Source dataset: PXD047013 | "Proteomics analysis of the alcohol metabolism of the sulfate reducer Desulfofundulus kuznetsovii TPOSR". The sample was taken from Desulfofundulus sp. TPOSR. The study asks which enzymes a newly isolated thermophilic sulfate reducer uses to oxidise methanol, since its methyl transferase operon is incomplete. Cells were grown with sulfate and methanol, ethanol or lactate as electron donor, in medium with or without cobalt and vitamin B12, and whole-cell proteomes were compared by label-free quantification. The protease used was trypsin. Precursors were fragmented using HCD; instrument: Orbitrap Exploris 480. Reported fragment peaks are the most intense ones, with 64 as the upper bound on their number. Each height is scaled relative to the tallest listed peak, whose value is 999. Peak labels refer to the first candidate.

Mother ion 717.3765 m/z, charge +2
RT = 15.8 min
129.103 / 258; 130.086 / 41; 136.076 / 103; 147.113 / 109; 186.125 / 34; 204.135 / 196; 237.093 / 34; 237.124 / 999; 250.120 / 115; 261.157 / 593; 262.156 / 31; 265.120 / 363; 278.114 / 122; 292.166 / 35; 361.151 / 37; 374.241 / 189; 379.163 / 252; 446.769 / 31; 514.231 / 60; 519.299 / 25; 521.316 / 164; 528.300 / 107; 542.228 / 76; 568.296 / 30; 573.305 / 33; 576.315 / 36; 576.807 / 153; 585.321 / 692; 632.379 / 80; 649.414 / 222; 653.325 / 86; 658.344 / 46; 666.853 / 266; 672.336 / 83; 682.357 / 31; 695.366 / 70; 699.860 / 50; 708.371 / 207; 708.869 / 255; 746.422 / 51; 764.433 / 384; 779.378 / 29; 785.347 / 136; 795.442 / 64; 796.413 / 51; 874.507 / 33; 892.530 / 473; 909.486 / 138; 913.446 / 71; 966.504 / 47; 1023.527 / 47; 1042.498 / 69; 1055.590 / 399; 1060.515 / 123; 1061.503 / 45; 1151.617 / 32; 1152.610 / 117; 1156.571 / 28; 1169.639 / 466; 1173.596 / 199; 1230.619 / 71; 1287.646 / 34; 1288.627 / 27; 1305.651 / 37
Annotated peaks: 237.12 = a2+, 585.32 = y10++, 261.16 = y3+, 892.53 = y8+, 1169.64 = y10+, 1055.59 = y9+, 764.43 = y7+, 265.12 = b2+, 666.85 = y11++, 129.10 = y1-H2O+, 708.87 = precursor-NH3++, 379.16 = b3+, 708.37 = precursor-H2O++, 1173.60 = b9+, 204.14 = y2+, 374.24 = y4+, 521.32 = y5+, 576.81 = y10-NH3++, 785.35 = b6+, 1060.52 = b8+, 278.11 = int. YN, 1152.61 = y10-NH3+, 250.12 = int. YN-CO, 147.11 = y1+, 528.30 = y9++, 136.08 = Y immonium, 632.38 = y6-NH3+, 542.23 = b4+, 913.45 = b7+, 1230.62 = b10+, 1042.50 = b8-H2O+, 514.23 = a4+, 746.42 = y7-H2O+, 658.34 = y11-NH3++, 130.09 = y1-NH3+, 361.15 = b3-H2O+, 576.32 = y10-H2O++, 292.17 = int. YK, 186.13 = y2-H2O+, 1287.65 = b11+, 1151.62 = y10-H2O+, 446.77 = y8++, 1156.57 = b9-NH3+, 519.30 = y9-H2O++
Peptide: TYNYKDKFIGGK
ID confidence: near certain
Lower-ranked matches: none in contention
Modified residues: none; Molecular formula: C67H100N16O19; Mass error: +2.4 ppm; Explained intensity: 87%; Backbone bonds with an ion: 11 of 11; Precursor neutral mass: 1432.738 Da; Order not shown by the fragments: none